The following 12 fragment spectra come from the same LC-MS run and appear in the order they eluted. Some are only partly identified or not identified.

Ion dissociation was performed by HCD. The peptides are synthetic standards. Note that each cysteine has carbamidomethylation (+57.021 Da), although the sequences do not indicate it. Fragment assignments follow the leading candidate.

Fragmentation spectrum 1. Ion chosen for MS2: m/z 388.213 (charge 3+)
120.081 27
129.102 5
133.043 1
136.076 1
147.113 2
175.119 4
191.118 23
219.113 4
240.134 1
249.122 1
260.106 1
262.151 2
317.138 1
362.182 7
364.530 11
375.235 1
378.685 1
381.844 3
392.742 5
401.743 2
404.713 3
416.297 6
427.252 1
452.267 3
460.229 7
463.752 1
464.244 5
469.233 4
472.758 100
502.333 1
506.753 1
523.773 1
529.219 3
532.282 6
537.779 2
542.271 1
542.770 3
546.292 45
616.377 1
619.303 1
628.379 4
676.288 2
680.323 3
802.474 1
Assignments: 175.119 y1 +R | 416.297 y3 +KL | 628.379 y5 +PD | 392.742 y6++ +R | 472.758 y7++ +C | 546.292 y8++ +F | 364.530 y8+++ | 219.113 b2 +AF | 463.752 y7-H2O++ | 464.244 y7-NH3++ | 537.779 y8-NH3++ | 191.118 a2 | 317.138 int. CR | 529.219 int. CRPD | 120.081 immonium F | 133.043 immonium C(cam)
Peptide: AFCRPDKLR
Estimated probability: 0.90
Explained intensity: 78%

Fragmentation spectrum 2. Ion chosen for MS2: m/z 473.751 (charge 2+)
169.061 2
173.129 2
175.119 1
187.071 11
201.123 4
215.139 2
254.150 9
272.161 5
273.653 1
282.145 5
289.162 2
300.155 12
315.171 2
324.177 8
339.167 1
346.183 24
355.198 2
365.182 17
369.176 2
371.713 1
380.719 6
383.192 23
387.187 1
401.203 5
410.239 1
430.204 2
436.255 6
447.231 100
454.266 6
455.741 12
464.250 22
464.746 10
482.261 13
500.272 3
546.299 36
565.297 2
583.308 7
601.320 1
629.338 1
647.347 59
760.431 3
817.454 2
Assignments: 175.119 y1 +R | 289.162 y2 +N | 346.183 y3 +G | 447.231 y4 +T | 546.299 y5 +V | 273.653 y5++ | 647.347 y6 +T | 324.177 y6++ | 760.431 y7 +I | 380.719 y7++ | 817.454 y8 +G | 187.071 b2 +EG | 300.155 b3 +I | 401.203 b4 +T | 500.272 b5 +V | 601.320 b6 +T | 430.204 y4-NH3 | 629.338 y6-H2O | 315.171 y6-H2O++ | 371.713 y7-H2O++ | 169.061 b2-H2O | 282.145 b3-H2O | 383.192 b4-H2O | 482.261 b5-H2O | 583.308 b6-H2O | 272.161 a3 | 464.746 p-H2O++ | 173.129 int. TV-CO | 201.123 int. TV | 215.139 int. IT
Peptide: EGITVTGNR
Estimated probability: 0.99
Explained intensity: 81%

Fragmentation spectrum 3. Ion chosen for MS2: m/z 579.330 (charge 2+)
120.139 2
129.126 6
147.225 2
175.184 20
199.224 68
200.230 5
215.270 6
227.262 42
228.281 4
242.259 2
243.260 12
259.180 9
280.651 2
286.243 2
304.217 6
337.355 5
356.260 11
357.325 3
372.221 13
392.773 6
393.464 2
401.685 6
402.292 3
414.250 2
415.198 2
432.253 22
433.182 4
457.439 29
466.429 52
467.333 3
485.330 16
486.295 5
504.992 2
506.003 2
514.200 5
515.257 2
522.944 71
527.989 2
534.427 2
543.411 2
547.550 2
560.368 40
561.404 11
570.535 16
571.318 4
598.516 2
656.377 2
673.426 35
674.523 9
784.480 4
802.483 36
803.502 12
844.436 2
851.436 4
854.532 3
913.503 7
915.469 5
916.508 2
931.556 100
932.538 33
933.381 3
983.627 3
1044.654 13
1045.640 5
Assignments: 415.198 y3-NH3 | 656.377 y5-NH3
Peptide: ILEEIKQER
Estimated probability: 0.60
Other contenders: none of these (0.40)

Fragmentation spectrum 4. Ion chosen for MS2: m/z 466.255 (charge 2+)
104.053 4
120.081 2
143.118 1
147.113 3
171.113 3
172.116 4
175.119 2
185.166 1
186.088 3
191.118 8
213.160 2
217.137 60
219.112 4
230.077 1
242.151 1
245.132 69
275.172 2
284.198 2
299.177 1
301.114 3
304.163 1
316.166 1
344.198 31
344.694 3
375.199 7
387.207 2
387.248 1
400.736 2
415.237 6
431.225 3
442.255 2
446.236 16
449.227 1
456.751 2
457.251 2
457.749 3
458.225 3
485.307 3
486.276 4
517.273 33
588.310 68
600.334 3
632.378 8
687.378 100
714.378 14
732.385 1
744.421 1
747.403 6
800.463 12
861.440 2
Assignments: 175.119 y1 +R | 304.163 y2 +E | 375.199 y3 +A | 446.236 y4 +A | 517.273 y5 +A | 588.310 y6 +A | 687.378 y7 +V | 800.463 y8 +L | 400.736 y8++ | 245.132 b2 +ML | 344.198 b3 +V | 415.237 b4 +A | 486.276 b5 +A | 217.137 a2 | 457.251 p-H2O++ | 143.118 int. VA-CO | 171.113 int. VA | 185.166 int. LV-CO | 213.160 int. LV | 242.151 int. VAA | 284.198 int. LVA | 104.053 immonium M
Peptide: MLVAAAAER
Estimated probability: 0.99
Explained intensity: 83%

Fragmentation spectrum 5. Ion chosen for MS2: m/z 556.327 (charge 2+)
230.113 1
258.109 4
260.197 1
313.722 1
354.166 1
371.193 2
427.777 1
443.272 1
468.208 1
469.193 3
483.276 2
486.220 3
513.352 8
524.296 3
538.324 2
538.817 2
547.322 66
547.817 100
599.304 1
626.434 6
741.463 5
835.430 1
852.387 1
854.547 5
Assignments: 260.197 y2 +IK | 513.352 y4 +PR | 626.434 y5 +I | 313.722 y5++ | 741.463 y6 +D | 854.547 y7 +I | 427.777 y7++ | 258.109 b2 +QE | 371.193 b3 +I | 486.220 b4 +D | 599.304 b5 +I | 483.276 b8++ +PRI | 354.166 b3-NH3 | 468.208 b4-H2O | 469.193 b4-NH3 | 835.430 b7-NH3 | 230.113 a2 | 547.322 p-H2O++ | 547.817 p-NH3++
Peptide: QEIDIPRIK
Estimated probability: 0.99
Explained intensity: 96%

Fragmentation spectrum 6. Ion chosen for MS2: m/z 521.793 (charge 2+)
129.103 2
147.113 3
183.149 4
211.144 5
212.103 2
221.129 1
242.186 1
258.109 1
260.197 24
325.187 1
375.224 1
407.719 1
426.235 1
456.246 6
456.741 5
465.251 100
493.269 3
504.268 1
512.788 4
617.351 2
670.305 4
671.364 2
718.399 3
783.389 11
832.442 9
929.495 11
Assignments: 147.113 y1 +K | 260.197 y2 +L | 375.224 y3 +D | 504.268 y4 +E | 617.351 y5 +L | 718.399 y6 +T | 832.442 y7 +N | 929.495 y8 +P | 465.251 y8++ | 211.144 b2 +IP | 325.187 b3 +N | 426.235 b4 +T | 783.389 b7 +LED | 129.103 y1-H2O | 242.186 y2-H2O | 407.719 y7-H2O++ | 456.246 y8-H2O++ | 456.741 y8-NH3++ | 183.149 a2 | 512.788 p-H2O++ | 212.103 int. PN | 670.305 int. PNTLED
Peptide: IPNTLEDLK
Estimated probability: 0.99
Explained intensity: 97%

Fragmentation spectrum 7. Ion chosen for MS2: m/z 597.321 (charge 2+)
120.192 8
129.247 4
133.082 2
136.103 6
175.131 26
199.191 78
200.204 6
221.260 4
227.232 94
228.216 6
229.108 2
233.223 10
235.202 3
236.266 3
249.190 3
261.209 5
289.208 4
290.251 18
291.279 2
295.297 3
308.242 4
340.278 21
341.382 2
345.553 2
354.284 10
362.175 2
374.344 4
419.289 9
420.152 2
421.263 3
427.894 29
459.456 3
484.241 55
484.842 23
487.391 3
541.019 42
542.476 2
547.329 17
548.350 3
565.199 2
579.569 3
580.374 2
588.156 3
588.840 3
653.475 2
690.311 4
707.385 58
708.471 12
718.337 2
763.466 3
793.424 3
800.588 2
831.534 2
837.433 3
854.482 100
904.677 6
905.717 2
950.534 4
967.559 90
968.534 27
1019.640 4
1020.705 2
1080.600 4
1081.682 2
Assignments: 484.241 y7++
Peptide: LLLFCKEDR
Estimated probability: 0.60
Other contenders: none of these (0.40)

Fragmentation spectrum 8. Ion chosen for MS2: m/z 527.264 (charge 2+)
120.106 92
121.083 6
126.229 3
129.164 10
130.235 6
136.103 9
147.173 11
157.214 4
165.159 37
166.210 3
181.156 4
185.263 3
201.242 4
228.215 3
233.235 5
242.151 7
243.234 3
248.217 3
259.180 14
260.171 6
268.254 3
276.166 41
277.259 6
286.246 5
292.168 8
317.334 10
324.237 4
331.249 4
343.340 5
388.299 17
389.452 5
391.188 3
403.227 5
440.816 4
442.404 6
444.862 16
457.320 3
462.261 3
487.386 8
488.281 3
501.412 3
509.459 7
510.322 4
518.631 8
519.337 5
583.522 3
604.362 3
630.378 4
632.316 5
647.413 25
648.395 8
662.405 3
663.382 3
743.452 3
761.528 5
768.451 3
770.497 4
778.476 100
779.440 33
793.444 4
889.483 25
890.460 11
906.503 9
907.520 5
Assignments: none
Peptide: FQMCVAGIK
Estimated probability: 0.60
Other contenders: none of these (0.40)

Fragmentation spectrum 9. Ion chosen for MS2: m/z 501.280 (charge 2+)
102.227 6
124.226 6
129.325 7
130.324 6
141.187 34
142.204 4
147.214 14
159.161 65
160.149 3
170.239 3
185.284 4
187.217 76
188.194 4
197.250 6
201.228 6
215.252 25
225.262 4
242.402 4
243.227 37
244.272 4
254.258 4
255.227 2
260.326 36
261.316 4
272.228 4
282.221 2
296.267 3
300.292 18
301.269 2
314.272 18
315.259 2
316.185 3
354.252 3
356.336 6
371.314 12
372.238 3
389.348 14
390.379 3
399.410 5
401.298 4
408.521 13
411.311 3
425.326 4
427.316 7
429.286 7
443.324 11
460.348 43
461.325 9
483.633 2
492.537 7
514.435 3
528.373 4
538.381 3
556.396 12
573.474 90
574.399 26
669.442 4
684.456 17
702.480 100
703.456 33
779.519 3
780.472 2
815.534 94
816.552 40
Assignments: none
Peptide: GELELAELK
Estimated probability: 0.60
Other contenders: none of these (0.40)

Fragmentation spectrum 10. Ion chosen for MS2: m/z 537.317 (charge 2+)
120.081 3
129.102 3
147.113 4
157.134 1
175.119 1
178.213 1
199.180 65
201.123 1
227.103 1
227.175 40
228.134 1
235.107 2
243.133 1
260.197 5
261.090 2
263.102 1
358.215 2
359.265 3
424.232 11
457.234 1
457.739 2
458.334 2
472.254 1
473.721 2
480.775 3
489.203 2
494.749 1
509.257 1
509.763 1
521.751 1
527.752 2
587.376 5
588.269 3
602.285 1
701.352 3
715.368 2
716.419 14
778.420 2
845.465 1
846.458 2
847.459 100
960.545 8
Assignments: 147.113 y1 +K | 260.197 y2 +L | 359.265 y3 +V | 458.334 y4 +V | 587.376 y5 +E | 716.419 y6 +E | 847.459 y7 +M | 424.232 y7++ | 960.545 y8 +I | 480.775 y8++ | 227.175 b2 +LI | 358.215 b3 +M | 715.368 b6 +EEV | 129.102 y1-H2O | 199.180 a2 | 261.090 int. ME | 489.203 int. MEEV
Peptide: LIMEEVVLK
Estimated probability: 0.99
Explained intensity: 87%

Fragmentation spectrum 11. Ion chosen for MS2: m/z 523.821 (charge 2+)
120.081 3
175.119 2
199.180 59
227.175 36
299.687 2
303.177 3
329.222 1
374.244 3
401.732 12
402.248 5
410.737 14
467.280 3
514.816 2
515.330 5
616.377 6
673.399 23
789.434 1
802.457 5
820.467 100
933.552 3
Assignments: 175.119 y1 +R | 303.177 y2 +Q | 402.248 y3 +V | 515.330 y4 +L | 616.377 y5 +T | 673.399 y6 +G | 820.467 y7 +F | 410.737 y7++ | 933.552 y8 +I | 467.280 y8++ | 227.175 b2 +LI | 374.244 b3 +F | 299.687 y5-H2O++ | 802.457 y7-H2O | 401.732 y7-H2O++ | 199.180 a2 | 514.816 p-H2O++ | 120.081 immonium F
Peptide: LIFGTLVQR
Estimated probability: 0.99
Explained intensity: 99%

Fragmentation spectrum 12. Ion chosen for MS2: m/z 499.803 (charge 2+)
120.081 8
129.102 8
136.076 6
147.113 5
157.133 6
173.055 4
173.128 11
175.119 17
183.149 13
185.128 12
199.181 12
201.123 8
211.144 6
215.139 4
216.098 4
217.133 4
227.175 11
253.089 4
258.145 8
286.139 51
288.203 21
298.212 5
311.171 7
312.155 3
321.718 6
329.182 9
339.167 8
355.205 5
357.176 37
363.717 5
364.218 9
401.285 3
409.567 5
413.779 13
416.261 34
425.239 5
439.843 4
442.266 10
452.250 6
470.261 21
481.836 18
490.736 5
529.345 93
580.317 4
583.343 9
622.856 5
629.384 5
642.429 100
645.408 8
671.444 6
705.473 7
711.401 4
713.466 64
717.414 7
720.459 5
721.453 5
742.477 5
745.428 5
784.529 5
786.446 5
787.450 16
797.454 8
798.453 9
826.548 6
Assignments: 175.119 y1 +R | 288.203 y2 +L | 416.261 y3 +Q | 529.345 y4 +L | 642.429 y5 +L | 321.718 y5++ | 713.466 y6 +A | 826.548 y7 +L | 413.779 y7++ | 173.055 b2 +GD | 286.139 b3 +L | 357.176 b4 +A | 470.261 b5 +L | 583.343 b6 +L | 711.401 b7 +Q | 339.167 b4-H2O | 452.250 b5-H2O | 258.145 a3 | 329.182 a4 | 442.266 a5 | 157.133 int. LA-CO | 185.128 int. LA | 199.181 int. LL-CO | 227.175 int. LL | 298.212 int. LAL
Peptide: GDLALLQLR
Estimated probability: 0.99
Explained intensity: 69%